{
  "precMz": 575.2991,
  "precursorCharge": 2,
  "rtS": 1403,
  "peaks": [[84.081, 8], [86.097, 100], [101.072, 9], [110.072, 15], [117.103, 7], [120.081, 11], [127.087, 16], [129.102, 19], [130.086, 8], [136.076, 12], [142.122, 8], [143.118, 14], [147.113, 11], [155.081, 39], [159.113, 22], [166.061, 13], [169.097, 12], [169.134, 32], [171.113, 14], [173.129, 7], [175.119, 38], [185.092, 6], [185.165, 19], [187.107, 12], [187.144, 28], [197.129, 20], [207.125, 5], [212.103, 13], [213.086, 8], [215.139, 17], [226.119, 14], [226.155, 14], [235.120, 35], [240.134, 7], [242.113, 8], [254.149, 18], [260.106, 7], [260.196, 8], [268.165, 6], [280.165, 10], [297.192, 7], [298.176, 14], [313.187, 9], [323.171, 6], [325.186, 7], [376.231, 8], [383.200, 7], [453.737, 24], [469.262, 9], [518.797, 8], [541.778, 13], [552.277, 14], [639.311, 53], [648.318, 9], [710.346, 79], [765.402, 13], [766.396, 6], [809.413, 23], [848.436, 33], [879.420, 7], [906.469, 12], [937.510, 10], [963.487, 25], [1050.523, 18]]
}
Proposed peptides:
#1 VSGPVASYVDR	confident, 99%
Modifications: none | Matched intensity: 37% | Cleavages seen: 8 of 10 | Measured neutral mass: 1148.584 Da
Fragment annotation: 710.35 y6 | 639.31 y5 | 175.12 y1 | 963.49 y9 | 453.74 y8++ | 809.41 y7 | 159.11 a2 | 1050.52 y10 | 254.15 internal-GPV | 226.12 b3-H2O | 552.28 y4 | 187.11 b2 | 136.08 immonium Y | 169.10 b2-H2O | 906.47 y8 | 242.11 internal-SGP | 325.19 internal-GPVA | 268.17 internal-PVA | 323.17 b4-H2O

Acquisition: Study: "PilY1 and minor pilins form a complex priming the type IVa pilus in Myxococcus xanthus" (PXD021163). Taxon: Myxococcus xanthus DK 1622. Recorded for this sample: strain: DK1622 derivative. Cleavage enzyme: trypsin. Spectra from Q Exactive.